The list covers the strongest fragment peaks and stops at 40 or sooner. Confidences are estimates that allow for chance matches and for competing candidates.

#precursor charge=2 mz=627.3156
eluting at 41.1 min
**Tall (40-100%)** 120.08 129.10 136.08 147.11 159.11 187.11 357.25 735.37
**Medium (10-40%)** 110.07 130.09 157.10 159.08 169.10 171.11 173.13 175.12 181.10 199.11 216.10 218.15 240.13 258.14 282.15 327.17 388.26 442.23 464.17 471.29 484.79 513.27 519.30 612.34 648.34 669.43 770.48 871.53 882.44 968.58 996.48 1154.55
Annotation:
147.11  y(1) +K
218.15  y(2) +A
388.26  y(4) +GL
519.30  y(5) +M
648.34  y(6) +E
735.37  y(7) +S
882.44  y(8) +F
996.48  y(9) +N
1154.55  y(11) +GT
157.10  b(2) +VG
258.14  b(3) +T
130.09  y(1)-NH3
240.13  b(3)-H2O
129.10  a(2)
159.08  int(GT)
171.11  int(GL)
216.10  int(TN)
120.08  imm. F
Top candidate: VGTNFSEMGLAK
Est. probability: 99%
Precursor error: +3.6 ppm | Explained intensity: 47% | Bonds covered: 10 of 11 | Neutral mass: 1252.617 Da | Order taken from the database: G9-L10

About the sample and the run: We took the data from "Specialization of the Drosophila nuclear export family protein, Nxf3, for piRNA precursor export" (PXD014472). The sample material stems from Drosophila melanogaster. The study asks how piRNA precursors from dual-strand clusters in Drosophila ovaries are exported from the nucleus, and identifies Bootlegger and Nxf3 as required factors. Nxf3 was immunoprecipitated from wild-type ovaries and its co-purifying proteins were identified by mass spectrometry. Sample conditions: strain: w1118; material: ovary; genotype: wild type (control); time: 3-5 days old; treatment: Nxf3 immunoprecipitation; extract: anti-Nxf3 immunoprecipitate, on-bead trypsin digest. Protein digestion was performed with trypsin. Acquired on Q Exactive HF with HCD.